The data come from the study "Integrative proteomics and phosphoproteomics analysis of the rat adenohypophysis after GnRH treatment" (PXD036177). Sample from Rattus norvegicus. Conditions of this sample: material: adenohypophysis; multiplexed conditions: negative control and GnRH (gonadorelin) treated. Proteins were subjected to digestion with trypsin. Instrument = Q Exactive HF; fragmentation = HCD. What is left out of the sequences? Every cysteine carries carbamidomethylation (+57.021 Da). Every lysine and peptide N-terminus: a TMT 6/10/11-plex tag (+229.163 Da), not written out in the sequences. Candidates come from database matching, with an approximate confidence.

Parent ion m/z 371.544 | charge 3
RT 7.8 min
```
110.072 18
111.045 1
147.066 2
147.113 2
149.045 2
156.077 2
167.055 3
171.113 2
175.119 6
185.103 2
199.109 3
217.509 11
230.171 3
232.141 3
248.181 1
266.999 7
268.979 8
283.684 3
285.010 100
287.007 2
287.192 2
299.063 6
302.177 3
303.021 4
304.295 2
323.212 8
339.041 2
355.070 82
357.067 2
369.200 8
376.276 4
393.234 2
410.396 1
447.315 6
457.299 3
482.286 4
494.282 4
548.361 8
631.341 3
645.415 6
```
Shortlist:
* YTHLHGR | high, 90%
Explained intensity: 16%
Bonds covered: 6 of 6
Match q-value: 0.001
From protein: Valine--tRNA ligase, mitochondrial (Vars2, Q6MG21)
Location: 357-363
Species: Rattus norvegicus
Ion assignments: 110.072 is immonium H | 175.119 is y1 | 185.103 is y3++ | 230.171 is cleaved tag | 232.141 is y2 | 369.200 is y3 | 393.234 is b1 | 482.286 is y4 | 494.282 is b2 | 631.341 is b3